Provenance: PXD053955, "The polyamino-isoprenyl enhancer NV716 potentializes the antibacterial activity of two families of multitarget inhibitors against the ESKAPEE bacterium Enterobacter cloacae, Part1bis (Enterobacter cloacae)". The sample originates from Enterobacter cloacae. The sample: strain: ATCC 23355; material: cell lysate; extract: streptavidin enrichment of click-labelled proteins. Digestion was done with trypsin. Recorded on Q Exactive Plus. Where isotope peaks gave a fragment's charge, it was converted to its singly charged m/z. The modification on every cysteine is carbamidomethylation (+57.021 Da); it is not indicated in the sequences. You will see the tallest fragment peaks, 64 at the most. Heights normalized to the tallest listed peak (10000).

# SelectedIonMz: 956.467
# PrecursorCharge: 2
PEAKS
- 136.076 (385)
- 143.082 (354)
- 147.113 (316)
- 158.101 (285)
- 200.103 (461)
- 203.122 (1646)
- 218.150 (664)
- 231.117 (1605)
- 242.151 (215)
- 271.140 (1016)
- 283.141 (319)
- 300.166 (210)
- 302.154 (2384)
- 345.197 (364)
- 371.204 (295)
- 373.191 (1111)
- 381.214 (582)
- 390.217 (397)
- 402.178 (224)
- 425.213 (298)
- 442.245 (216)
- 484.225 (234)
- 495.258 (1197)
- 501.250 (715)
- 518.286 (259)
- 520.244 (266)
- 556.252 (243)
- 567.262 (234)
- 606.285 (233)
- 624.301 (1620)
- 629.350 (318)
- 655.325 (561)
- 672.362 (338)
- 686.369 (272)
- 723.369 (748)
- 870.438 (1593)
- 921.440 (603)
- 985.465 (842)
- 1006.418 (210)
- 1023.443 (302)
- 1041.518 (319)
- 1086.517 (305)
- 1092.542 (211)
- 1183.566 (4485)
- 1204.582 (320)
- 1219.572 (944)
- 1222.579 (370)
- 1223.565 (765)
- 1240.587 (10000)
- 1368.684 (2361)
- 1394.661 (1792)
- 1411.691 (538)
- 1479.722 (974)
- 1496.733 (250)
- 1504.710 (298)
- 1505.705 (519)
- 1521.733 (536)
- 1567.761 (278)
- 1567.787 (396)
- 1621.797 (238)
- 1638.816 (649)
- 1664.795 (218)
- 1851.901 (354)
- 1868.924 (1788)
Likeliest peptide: MVAAQK(carb)GPTDFVENYAK
Estimated probability: 0.90
Runners-up: -
Modifications: carbamylation on K6
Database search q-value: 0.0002
Neutral mass: 1910.919 Da
Order taken from the database: M1-V2
Peak identities: y1 +K = 147.113, y2 +A = 218.150, y3 +Y = 381.214, y4 +N = 495.258, y5 +E = 624.301, y6 +V = 723.369, y7 +F = 870.438, y8 +D = 985.465, y9 +T = 1086.517, y10 +P = 1183.566, y11 +G = 1240.587, y12 +K(carb) = 1411.691, b2 +MV = 231.117, b3 +A = 302.154, b4 +A = 373.191, b5 +Q = 501.250, y5-H2O = 606.285, y11-H2O = 1222.579, y11-NH3 = 1223.565, y12-NH3 = 1394.661, y13-H2O = 1521.733, y15-NH3 = 1664.795, b5-NH3 = 484.225, b6-NH3 = 655.325, a2 = 203.122, a4 = 345.197, int(AA) = 143.082, int(AQ) = 200.103, int(VAA) = 242.151, int(AAQ) = 271.140, int(QK(carb)) = 300.166, int(AQK(carb)) = 371.204, int(AAQK(carb)) = 442.245, immonium Y = 136.076